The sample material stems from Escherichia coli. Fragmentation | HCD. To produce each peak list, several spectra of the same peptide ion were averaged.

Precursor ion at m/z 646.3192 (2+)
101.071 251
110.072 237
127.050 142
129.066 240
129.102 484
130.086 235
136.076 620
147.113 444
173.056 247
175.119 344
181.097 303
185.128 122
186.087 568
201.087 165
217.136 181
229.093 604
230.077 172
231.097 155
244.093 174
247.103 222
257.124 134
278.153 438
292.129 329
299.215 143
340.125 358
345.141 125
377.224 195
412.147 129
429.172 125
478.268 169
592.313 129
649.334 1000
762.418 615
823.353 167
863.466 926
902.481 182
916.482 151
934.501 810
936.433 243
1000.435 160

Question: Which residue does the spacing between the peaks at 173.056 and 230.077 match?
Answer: It works out to 57.021, which fits glycine (G) (residue mass 57.021).

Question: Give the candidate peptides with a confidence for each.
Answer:
1. GDGQATLGNTVMK | 99%

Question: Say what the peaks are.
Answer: 101.071 = immonium Q, 129.102 = y1-18, 130.086 = y1-17, 147.113 = y1, 173.056 = b2, 186.087 = int(GQ), 230.077 = b3, 257.124 = int(GQA), 278.153 = y2, 340.125 = b4-18, 377.224 = y3, 412.147 = b5-17, 429.172 = b5, 478.268 = y4, 592.313 = y5, 649.334 = y6, 762.418 = y7, 863.466 = y8, 934.501 = y9

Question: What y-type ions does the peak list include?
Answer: y1, y2, y3, y4, y5, y6, y7, y8 and y9.

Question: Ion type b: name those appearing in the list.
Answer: b2, b3 and b5.

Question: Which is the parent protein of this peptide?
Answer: ATP-dependent protease subunit HslV (hslV, P0A7B8), residues 17 to 29.

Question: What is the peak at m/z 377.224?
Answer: Ion y3 is the peak at m/z 377.224: the last 3 residues (VMK), charge 1+.